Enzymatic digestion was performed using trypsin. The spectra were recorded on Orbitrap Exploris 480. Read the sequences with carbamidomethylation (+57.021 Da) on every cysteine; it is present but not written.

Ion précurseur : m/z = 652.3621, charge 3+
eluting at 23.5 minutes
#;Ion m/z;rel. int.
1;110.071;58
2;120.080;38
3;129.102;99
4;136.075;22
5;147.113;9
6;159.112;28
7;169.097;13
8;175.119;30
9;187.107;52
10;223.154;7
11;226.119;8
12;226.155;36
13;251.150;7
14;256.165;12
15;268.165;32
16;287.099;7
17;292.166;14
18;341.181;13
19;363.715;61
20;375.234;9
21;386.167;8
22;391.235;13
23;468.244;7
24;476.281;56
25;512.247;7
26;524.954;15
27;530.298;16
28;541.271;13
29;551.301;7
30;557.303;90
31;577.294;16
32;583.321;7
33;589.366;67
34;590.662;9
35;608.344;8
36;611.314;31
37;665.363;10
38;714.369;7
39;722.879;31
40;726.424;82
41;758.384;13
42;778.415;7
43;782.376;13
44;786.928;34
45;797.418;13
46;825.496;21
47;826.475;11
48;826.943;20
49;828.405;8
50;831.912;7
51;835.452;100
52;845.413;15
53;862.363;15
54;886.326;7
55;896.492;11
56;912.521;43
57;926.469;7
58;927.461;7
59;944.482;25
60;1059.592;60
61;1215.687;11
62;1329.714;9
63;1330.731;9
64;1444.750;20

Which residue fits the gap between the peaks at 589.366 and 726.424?
The difference is 137.058, which corresponds to histidine (H), residue mass 137.059.

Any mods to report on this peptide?
Nope.

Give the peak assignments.
175.119 → y1
375.234 → y3
476.281 → y4
589.366 → y5
726.424 → y6
363.715 → y6++
825.496 → y7
912.521 → y8
1059.592 → y9
530.298 → y9++
1215.687 → y11
608.344 → y11++
1329.714 → y12
665.363 → y12++
1444.750 → y13
722.879 → y13++
786.928 → y14++
835.452 → y15++
557.303 → y15+++
187.107 → b2
256.165 → b5++
797.418 → b8
714.369 → y13-NH3++
778.415 → y14-NH3++
826.943 → y15-NH3++
169.097 → b2-H2O
268.165 → b3-H2O
159.112 → a2
223.154 → internal HI-CO
226.155 → internal PK
251.150 → internal HI
287.099 → internal DNG
341.181 → internal PKD
386.167 → internal DNGV
512.247 → internal PKDNG
611.314 → internal PKDNGV
110.071 → immonium H
120.080 → immonium F

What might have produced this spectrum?
VSVPKDNGVFSVHITSLR
Estimated confidence: near certain